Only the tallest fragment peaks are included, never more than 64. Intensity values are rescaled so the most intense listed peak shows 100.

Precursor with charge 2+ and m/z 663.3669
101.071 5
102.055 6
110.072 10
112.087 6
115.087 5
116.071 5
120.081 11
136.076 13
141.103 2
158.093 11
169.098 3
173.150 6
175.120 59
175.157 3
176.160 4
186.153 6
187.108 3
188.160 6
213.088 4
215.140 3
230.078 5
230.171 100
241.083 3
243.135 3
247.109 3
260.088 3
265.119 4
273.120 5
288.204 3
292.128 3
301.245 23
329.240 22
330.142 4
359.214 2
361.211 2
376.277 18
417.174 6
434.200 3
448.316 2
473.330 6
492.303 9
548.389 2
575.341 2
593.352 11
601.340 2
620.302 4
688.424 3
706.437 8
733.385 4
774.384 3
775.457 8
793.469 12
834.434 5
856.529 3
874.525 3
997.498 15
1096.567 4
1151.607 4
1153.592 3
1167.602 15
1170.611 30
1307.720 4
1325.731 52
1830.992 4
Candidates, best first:
1. (tmt)-VYTLSVSGDR, probability 99%
Precursor error: +0.2 ppm
Matched intensity: 65%
Ion assignments:
101.071 5 none
102.055 6 none
110.072 10 none
112.087 6 immonium R-NH3
115.087 5 none
116.071 5 none
120.081 11 none
136.076 13 immonium Y
141.103 2 none
158.093 11 y1-NH3
169.098 3 none
173.150 6 none
175.120 59 y1
175.157 3 none
176.160 4 none
186.153 6 none
187.108 3 none
188.160 6 none
213.088 4 none
215.140 3 none
230.078 5 none
230.171 100 tag ion
241.083 3 none
243.135 3 none
247.109 3 none
260.088 3 internal SGD
265.119 4 none
273.120 5 y2-NH3
288.204 3 none
292.128 3 none
301.245 23 a1
329.240 22 b1
330.142 4 y3-NH3
359.214 2 none
361.211 2 none
376.277 18 none
417.174 6 y4-NH3
434.200 3 y4
448.316 2 none
473.330 6 none
492.303 9 b2
548.389 2 none
575.341 2 b3-H2O
593.352 11 b3
601.340 2 none
620.302 4 y6
688.424 3 b4-H2O
706.437 8 b4
733.385 4 y7
774.384 3 none
775.457 8 b5-H2O
793.469 12 b5
834.434 5 y8
856.529 3 none
874.525 3 b6-H2O
997.498 15 y9
1096.567 4 none
1151.607 4 none
1153.592 3 none
1167.602 15 none
1170.611 30 none
1307.720 4 none
1325.731 52 prec
1830.992 4 none

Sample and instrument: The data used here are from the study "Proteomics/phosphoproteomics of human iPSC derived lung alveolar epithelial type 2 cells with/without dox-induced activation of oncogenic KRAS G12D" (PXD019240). Species sampled: Homo sapiens. Sample conditions: strain: iPSC line with NKX2-1 GFP and SFTPC tdTomato reporters; material: iPSC-derived alveolar epithelial type 2 cells; genotype: doxycycline-inducible KRAS G12D in AAVS1; extract: whole proteome; tmt mix: doxycycline vs vehicle. The proteins underwent trypsin digestion. Instrument used: Q Exactive HF-X. Note that fragments of known charge are reported as if singly charged.